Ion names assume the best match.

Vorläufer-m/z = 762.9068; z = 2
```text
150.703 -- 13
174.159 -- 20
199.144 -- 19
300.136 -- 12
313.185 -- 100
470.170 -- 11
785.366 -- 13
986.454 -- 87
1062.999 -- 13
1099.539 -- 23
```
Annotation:
986.454 → y10
1099.539 → y11
199.144 → b2
313.185 → b3
Putative peptide: VVNLLGSGGFGDVYK (very likely)
Calculated monoisotopic mass: 1523.7984 Da
Precursor mass error: +0.4 ppm
Matched intensity: 74%
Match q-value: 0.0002
Protein: Protein kinase domain-containing protein (CELE_T05A7.6, Q22203)
Location: 442-456
Taxon: Caenorhabditis elegans
Observed mass: 1523.799 Da

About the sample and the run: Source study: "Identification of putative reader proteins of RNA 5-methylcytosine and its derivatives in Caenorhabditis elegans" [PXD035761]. The analysed material came from Caenorhabditis elegans. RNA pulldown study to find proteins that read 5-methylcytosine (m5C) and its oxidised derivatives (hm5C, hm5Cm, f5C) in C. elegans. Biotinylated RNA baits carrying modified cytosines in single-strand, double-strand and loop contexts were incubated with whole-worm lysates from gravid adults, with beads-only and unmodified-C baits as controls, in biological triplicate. Recorded for this sample: material: whole worm lysate, RNA bait pulldown; time: gravid adult; medium: NGM plates with E. coli HB101. Protease for the digest: trypsin. Spectra from Q Exactive. Multiply charged fragments may be listed at their singly charged m/z, since the data were charge-deconvoluted.